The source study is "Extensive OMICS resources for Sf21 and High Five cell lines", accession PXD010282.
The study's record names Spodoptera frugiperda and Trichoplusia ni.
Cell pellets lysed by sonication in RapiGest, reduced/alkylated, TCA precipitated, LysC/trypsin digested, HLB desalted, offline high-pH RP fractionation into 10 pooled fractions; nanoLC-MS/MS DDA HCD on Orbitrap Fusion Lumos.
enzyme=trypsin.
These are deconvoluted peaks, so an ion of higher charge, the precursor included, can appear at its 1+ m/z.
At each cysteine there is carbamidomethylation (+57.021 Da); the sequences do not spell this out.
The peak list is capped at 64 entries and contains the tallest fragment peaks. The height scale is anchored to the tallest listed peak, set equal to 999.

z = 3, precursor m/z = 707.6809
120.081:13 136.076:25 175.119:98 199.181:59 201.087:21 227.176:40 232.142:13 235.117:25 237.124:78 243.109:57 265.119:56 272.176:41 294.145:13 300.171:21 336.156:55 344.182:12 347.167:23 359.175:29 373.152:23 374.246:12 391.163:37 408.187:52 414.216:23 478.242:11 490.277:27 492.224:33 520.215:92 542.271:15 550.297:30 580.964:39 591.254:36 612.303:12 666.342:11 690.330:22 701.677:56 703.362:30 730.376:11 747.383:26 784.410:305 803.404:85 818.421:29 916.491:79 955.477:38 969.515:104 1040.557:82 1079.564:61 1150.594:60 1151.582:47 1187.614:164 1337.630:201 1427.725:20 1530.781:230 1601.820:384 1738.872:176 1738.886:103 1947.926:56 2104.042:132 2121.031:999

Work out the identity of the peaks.
175.119 y1 +R, 550.297 y4 +FLD, 344.182 y5++ +H, 784.410 y6 +P, 666.342 y10++, 730.376 y11++ +Q, 1530.781 y12 +A, 1601.820 y13 +A, 1738.872 y14 +H, 520.215 b5, 591.254 b6 +A, 1337.630 b12, 492.224 a5, 701.677 parent-H2O+++, 2121.031 parent, 120.081 immonium F, 136.076 immonium Y

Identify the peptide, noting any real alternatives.
#1 [-17.0265]-QAAEHAAQYLRDPHFLDR 0.99

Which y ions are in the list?
y1, y4, y5, y6, y10, y11, y12, y13 and y14.

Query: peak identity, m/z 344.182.
m/z: 344.182 | Ion: y5++ | Description: the last 5 residues (HFLDR), charge 2+